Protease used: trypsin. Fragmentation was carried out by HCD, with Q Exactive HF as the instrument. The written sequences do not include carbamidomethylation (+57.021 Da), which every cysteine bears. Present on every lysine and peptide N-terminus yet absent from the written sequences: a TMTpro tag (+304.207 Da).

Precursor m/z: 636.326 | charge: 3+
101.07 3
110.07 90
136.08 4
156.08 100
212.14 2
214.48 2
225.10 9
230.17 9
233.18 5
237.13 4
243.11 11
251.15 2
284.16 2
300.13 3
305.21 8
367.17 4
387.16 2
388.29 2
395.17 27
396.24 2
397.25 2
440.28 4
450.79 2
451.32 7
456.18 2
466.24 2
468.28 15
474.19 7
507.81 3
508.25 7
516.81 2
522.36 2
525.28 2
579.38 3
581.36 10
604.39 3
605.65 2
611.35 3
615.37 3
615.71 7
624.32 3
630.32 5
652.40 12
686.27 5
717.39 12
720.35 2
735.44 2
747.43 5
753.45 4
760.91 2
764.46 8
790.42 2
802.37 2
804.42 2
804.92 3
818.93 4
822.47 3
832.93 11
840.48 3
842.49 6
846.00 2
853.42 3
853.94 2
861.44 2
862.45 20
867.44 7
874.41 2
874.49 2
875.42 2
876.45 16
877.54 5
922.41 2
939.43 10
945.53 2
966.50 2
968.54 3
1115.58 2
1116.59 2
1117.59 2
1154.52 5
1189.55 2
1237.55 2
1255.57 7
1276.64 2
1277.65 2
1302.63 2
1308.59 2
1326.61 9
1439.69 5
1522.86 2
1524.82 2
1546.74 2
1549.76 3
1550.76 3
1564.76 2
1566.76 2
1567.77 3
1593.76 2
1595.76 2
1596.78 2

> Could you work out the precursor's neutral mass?
That works out to 1905.956 Da: (m/z − 1.00728) × 3.

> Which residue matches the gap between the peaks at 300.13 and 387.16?
A gap of 87.03 fits serine (S), residue mass 87.03.

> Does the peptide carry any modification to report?
The answer is no.

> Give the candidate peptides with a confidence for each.
YLATSQPRPDSSGSH
Estimated confidence: firm, 99%
Alternative assignments: -

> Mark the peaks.
101.07 -> Q immonium, 110.07 -> H immonium, 136.08 -> Y immonium, 156.08 -> y1, 225.10 -> y2-H2O, 243.11 -> y2, 300.13 -> y3, 305.21 -> whole tag, 387.16 -> y4, 440.28 -> a1, 456.18 -> y5-H2O, 466.24 -> int(PRPD), 468.28 -> b1, 474.19 -> y5, 581.36 -> b2, 611.35 -> b8^2+, 630.32 -> precursor-H2O^3+, 652.40 -> b3, 686.27 -> y7, 717.39 -> b10^2+, 720.35 -> y14^2+, 735.44 -> b4-H2O, 753.45 -> b4, 760.91 -> b11^2+, 804.42 -> b12^2+, 804.92 -> b12^2+ isotope, 822.47 -> b5-H2O, 832.93 -> b13^2+, 840.48 -> b5, 867.44 -> b14-H2O^2+, 876.45 -> b14^2+, 922.41 -> y9-NH3, 939.43 -> y9, 968.54 -> b6, 1154.52 -> y11, 1237.55 -> y12-H2O, 1255.57 -> y12, 1308.59 -> y13-H2O, 1326.61 -> y13, 1439.69 -> y14

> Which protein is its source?
Protein tweety homolog 3 (TTYH3, Q9C0H2), residues 509 to 523.

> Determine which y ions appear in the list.
y1, y2, y3, y4, y5, y7, y9, y11, y12, y13 and y14.

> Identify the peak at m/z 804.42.
Assignment for m/z 804.42: b12^2+, i.e. the first 12 residues (YLATSQPRPDSS), charge 2+.

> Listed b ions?
b1, b2, b3, b4, b5, b6, b8, b10, b11, b12, b13 and b14.